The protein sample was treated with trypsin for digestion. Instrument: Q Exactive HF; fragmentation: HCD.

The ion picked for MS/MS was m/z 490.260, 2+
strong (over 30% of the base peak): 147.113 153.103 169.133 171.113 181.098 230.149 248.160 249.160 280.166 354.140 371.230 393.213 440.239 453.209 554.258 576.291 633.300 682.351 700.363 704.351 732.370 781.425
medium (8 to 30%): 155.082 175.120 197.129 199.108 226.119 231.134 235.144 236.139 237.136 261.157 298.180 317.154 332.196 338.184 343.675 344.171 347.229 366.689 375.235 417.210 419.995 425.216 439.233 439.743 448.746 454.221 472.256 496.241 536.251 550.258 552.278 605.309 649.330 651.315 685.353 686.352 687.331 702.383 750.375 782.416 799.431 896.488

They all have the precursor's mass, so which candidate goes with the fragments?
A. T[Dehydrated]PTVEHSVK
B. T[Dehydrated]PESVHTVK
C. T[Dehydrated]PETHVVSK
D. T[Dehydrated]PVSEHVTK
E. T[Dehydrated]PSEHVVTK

(D)
How many b and y ions match? 6 for A, 10 for B, 6 for C, 15 for D and 12 for E.

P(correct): 90%
Marked peaks:
- 147.113: y1+
- 153.103: a2+
- 169.133: int. PV-CO
- 181.098: b2+
- 197.129: int. PV
- 230.149: y2-H2O+
- 231.134: y2-NH3+
- 237.136: int. HV
- 248.160: y2+
- 280.166: b3+
- 317.154: b6++
- 338.184: int. HVT
- 347.229: y3+
- 354.140: int. SEH
- 366.689: b7++
- 417.210: b8++
- 439.743: y8-H2O++
- 448.746: y8++
- 453.209: int. VSEH
- 496.241: b5+
- 605.309: a6+
- 633.300: b6+
- 649.330: int. PVSEHV
- 682.351: y6-H2O+
- 700.363: y6+
- 732.370: b7+
- 781.425: y7-H2O+
- 799.431: y7+
- 896.488: y8+